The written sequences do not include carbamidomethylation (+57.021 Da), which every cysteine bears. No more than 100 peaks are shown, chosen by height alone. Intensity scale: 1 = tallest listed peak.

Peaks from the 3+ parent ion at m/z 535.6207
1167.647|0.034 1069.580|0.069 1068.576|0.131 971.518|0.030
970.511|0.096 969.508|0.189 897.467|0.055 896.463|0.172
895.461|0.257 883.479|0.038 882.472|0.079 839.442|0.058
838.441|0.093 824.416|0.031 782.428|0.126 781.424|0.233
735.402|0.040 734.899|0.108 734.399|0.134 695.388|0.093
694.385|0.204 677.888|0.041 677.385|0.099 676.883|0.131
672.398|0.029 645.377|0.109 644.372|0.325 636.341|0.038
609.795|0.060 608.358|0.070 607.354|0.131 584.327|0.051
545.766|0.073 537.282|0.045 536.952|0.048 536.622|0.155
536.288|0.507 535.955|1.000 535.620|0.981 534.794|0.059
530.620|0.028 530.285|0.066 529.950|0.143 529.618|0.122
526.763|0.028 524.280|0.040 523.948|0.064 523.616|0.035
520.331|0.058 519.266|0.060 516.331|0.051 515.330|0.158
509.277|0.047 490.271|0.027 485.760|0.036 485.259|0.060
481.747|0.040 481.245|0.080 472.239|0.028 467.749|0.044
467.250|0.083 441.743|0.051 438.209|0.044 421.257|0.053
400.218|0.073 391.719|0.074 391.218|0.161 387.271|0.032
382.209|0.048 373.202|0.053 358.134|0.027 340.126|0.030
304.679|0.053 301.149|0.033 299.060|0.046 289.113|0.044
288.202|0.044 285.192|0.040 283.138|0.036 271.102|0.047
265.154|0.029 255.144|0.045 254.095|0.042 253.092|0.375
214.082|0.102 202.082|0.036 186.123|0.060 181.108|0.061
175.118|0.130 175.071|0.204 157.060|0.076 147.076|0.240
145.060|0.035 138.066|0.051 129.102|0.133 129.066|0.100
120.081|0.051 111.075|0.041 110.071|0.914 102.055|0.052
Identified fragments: imm(E) 102.055, imm(H) 110.071, imm(H) isotope 111.075, y(1) 175.118, int(GK) 186.123, b(2) 253.092, b(2) isotope 254.095, int(GKV) 285.192, y(2) 288.202, int(DGK) 301.149, y(3) 387.271, y(6)++ 391.218, y(6)++ isotope 391.719, int(DGKV) 400.218, b(4) 438.209, y(7)++ 441.743, b(9)-H2O++ 472.239, b(9)++ 481.245, b(9)++ isotope 481.747, y(8)++ 485.259, y(8)++ isotope 485.760, y(4) 515.330, y(4) isotope 516.331, b(5)-H2O 519.266, prec-H2O+++ 529.618, prec-NH3+++ 529.950, prec-NH3+++ isotope 530.285, prec-NH3+++ 2nd isotope 530.620, prec+++ 535.620, prec+++ isotope 535.955, prec+++ 2nd isotope 536.288, prec+++ 3rd isotope 536.622, b(10)++ 545.766, y(10)++ 584.327, b(11)++ 609.795, b(6) 636.341, y(5) 644.372, y(5) isotope 645.377, y(12)++ 676.883, y(12)++ isotope 677.385, y(12)++ 2nd isotope 677.888, y(13)++ 734.399, y(13)++ isotope 734.899, y(13)++ 2nd isotope 735.402, y(6) 781.424, y(6) isotope 782.428, b(8) 824.416, y(7) 882.472, y(7) isotope 883.479, y(8) 969.508, y(8) isotope 970.511, y(8) 2nd isotope 971.518, y(9) 1068.576, y(9) isotope 1069.580, y(10) 1167.647
Possible sequences:
1. HDGKVVSTHEQVLR: very high
Modified residues: none
Elemental formula: C68H113N23O22
Matched intensity: 70%
Cleavages seen: 12 of 13
From protein: Keratin, type I cytoskeletal 14 (KRT14, P02533)
Protein positions: 456-469
Order not fixed by the main ion series: G3-K4

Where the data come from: Taxon: Homo sapiens. Peptides were fragmented with HCD.